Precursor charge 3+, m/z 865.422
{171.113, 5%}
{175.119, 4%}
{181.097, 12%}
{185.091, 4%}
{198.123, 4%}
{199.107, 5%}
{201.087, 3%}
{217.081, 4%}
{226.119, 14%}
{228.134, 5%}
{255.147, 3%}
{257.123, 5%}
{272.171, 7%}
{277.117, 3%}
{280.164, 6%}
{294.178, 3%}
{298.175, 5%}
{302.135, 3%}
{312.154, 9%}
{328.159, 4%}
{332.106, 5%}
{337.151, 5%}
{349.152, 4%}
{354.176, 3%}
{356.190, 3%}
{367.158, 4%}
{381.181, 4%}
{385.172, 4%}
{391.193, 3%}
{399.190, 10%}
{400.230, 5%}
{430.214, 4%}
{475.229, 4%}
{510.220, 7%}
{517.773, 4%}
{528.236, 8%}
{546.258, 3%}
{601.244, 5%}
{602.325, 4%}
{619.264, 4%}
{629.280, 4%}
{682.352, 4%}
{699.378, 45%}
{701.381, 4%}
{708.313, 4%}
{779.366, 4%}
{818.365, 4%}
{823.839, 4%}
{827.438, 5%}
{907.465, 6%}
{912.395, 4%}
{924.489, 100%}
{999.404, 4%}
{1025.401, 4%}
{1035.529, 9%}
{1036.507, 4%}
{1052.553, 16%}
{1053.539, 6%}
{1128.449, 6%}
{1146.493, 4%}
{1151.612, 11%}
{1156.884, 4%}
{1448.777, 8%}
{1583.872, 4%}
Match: EATTESPVDSEPTVVQPQPTTQPR, secure
Formula: C109H176N30O43
Calculated monoisotopic mass: 2593.2508 Da
Share of listed intensity explained: 74%
Cleavages seen: 13 of 23
Protein match: Uncharacterized protein (MMYC01_202848, A0A175W8W9)
Species: Madurella mycetomatis
Explained peaks:
  175.119 y1
  272.171 y2
  400.230 y3
  602.325 y5
  699.378 y6
  827.438 y7
  924.489 y8
  1052.553 y9
  1151.612 y10
  1448.777 y13
  201.087 b2
  302.135 b3
  619.264 b6
  1146.493 b11
  255.147 y2-NH3
  682.352 y6-NH3
  907.465 y8-NH3
  1035.529 y9-NH3
  517.773 y9-H2O++
  385.172 b4-H2O
  601.244 b6-H2O
  912.395 b9-H2O
  171.113 internal-PT-CO
  181.097 internal-PT-H2O
  185.091 internal-SP
  198.123 internal-QP-CO
  199.107 internal-PT
  217.081 internal-ES
  226.119 internal-QP
  228.134 internal-VQ
  280.164 internal-PTV-H2O
  298.175 internal-PTV
  312.154 internal-PVD
  332.106 internal-DSE
  354.176 internal-QPQ
  399.190 internal-SPVD

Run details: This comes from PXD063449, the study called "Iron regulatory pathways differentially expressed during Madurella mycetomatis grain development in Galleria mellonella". Source species: Madurella mycetomatis. Conditions of this sample: strain: MM55; material: mycelia; treatment: iron limitation; time: 7 days; medium: iron-deplete yeast nitrogen base with glucose and glutamine, pH 6.5; extract: SDS lysate, FASP tryptic digest. Enzyme: trypsin. The fragmentation method was HCD, and the measurements were made on Q Exactive.